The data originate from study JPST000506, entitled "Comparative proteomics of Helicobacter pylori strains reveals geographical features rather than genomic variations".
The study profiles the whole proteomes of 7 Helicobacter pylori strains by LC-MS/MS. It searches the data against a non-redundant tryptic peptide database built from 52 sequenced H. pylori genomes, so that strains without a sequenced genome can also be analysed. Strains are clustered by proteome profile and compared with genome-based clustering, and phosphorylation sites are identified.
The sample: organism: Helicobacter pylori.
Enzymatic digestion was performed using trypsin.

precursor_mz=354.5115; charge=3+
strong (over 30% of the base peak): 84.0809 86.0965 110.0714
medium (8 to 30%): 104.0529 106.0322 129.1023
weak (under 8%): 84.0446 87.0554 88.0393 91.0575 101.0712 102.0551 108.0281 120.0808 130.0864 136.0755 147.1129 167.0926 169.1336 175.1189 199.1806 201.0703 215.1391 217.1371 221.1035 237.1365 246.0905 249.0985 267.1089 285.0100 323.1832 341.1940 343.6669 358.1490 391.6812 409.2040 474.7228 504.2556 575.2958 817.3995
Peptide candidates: {"IMNQAYH(cam)K": "75%", "other": "25%"}
Observed mass: 1060.513 Da
Explained peaks: y1 at 147.11; y2 at 341.19; y3 at 504.26; y4 at 575.30; y6 at 817.40; y6++ at 409.20; y7++ at 474.72; y1-H2O at 129.10; y1-NH3 at 130.09; y2-H2O at 323.18; y5-NH3++ at 343.67; a2 at 217.14; MN internal at 246.09; YH(cam) internal at 358.15; Q-NH3 immonium at 84.04; K-NH3 immonium at 84.08; L/I immonium at 86.10; N immonium at 87.06; Q immonium at 101.07; M immonium at 104.05; H immonium at 110.07; Y immonium at 136.08